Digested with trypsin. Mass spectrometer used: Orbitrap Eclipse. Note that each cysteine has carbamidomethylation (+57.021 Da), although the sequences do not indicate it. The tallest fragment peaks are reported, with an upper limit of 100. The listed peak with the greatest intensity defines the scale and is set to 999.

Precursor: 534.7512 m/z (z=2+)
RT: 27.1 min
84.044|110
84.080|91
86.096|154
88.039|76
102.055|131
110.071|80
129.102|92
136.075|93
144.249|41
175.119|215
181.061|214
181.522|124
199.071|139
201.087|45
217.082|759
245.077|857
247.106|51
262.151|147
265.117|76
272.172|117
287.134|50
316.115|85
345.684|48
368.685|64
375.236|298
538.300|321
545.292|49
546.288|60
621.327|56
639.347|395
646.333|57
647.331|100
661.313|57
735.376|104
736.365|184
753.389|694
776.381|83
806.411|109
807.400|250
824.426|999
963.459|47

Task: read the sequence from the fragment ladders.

The precursor, m/z 534.7512 with charge state 2+, has neutral mass 1067.488 Da.

Beginning at water plus a proton (19.018), read the y ions from the C-terminus:
y1 175.119: +156.101 = R
y2 262.151: +87.032 = S
y3 375.236: +113.085 = L/I
y4 538.300: +163.064 = Y
y5 639.347: +101.047 = T
y6 753.389: +114.042 = N
y7 824.426: +71.037 = A
The gap from the last y ion to the whole peptide (MH+) is 244.07, which corresponds to a gap, perhaps D + E, or M(+15.99) + P

For the b series, read from the N-terminus and start from a proton (1.007):
b2 245.077: +244.070 = a gap, perhaps D + E, or M(+15.99) + P
b3 316.115: +71.038 = A

Sequence with mass gaps: <gap 244.070>ANTYLSR. L stands for leucine or isoleucine, which have the same mass.

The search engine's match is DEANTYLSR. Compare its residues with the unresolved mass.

Gap 244.070 -> DE (244.070)
Its calculated mass is 1067.488 Da, and the precursor gives 1067.488.

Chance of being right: 99%
Fragment matches:
  824.426 y7
  245.077 b2
  217.082 a2
  753.389 y6
  639.347 y5
  538.300 y4
  375.236 y3
  807.400 y7-NH3
  175.119 y1
  736.365 y6-NH3
  86.096 imm L/I
  262.151 y2
  102.055 imm E
  84.044 imm E-H2O
  806.411 y7-H2O
  735.376 y6-H2O
  136.075 imm Y
  316.115 b3
  88.039 a1
  265.117 internal-TY
  368.685 y6-NH3++
  247.106 internal-TY-H2O
  287.134 internal-ANT
  201.087 internal-EA